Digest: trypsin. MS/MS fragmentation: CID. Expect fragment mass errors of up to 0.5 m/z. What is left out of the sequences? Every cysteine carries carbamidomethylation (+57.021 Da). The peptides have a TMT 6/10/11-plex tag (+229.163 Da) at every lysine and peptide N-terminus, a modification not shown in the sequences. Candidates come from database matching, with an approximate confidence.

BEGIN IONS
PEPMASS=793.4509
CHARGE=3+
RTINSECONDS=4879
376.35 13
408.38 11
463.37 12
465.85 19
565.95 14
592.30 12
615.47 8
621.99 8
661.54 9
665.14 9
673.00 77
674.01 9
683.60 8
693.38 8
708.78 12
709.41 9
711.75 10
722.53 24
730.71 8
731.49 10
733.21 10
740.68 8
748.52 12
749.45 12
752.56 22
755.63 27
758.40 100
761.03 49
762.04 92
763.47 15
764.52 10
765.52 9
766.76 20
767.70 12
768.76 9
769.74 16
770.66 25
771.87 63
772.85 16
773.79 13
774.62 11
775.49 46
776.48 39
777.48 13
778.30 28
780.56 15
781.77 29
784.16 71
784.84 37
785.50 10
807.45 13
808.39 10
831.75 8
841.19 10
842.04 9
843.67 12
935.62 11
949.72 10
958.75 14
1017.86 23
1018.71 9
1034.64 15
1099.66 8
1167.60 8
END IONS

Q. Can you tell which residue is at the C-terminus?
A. Lysine, symbol K.

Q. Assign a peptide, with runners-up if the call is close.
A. LKDDSIVDVQNTESK, near certain, 99%

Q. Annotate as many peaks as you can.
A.
y1 +K: 376.35
y2 +S: 463.37
y3 +E: 592.30
y4 +T: 693.38
y5 +N: 807.45
y6 +Q: 935.62
y7 +V: 1034.64
b3^2+ +LKD: 408.38
b4^2+ +D: 465.85
b6^2+ +SI: 565.95
b7^2+ +V: 615.47
b8^2+ +D: 673.00
b9^2+ +V: 722.53
b11^2+ +QN: 843.67
b13^2+ +TE: 958.75